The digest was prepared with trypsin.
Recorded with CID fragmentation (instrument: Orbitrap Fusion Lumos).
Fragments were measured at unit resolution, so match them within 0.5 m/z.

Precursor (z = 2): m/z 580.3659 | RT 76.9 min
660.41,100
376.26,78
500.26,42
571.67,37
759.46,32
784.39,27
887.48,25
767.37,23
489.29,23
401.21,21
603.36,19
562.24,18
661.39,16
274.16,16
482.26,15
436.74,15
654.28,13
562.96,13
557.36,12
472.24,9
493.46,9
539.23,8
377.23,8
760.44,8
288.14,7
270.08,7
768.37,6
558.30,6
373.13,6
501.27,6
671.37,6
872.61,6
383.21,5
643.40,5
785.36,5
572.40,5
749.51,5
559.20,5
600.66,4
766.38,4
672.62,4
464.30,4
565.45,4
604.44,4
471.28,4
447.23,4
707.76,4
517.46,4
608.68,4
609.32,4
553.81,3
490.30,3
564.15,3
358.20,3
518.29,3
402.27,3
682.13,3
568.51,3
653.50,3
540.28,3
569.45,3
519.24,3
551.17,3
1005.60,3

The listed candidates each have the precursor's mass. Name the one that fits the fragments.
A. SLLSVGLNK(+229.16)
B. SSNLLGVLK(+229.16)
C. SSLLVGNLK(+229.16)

C (SSLLVGNLK(+229.16)).

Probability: 0.99
Peaks accounted for: [(270.08, "b3-H2O"), (288.14, "b3"), (358.20, "y1-H2O"), (376.26, "y1"), (377.23, "y1 iso1"), (383.21, "b4-H2O"), (401.21, "b4"), (402.27, "b4 iso1"), (436.74, "y6++"), (471.28, "y2-H2O"), (472.24, "y2-NH3 or a5"), (482.26, "b5-H2O"), (489.29, "y2"), (490.30, "y2 iso1"), (493.46, "y7++"), (500.26, "b5"), (501.27, "b5 iso1"), (539.23, "b6-H2O"), (540.28, "b6-H2O iso1"), (557.36, "b6"), (558.30, "b6 iso1"), (571.67, "p-H2O++"), (603.36, "y3"), (604.44, "y3 iso1"), (654.28, "b7-NH3"), (660.41, "y4"), (661.39, "y4 iso1"), (671.37, "b7"), (759.46, "y5"), (760.44, "y5 iso1"), (766.38, "b8-H2O"), (767.37, "b8-NH3"), (768.37, "b8-NH3 iso1"), (784.39, "b8"), (785.36, "b8 iso1"), (872.61, "y6")]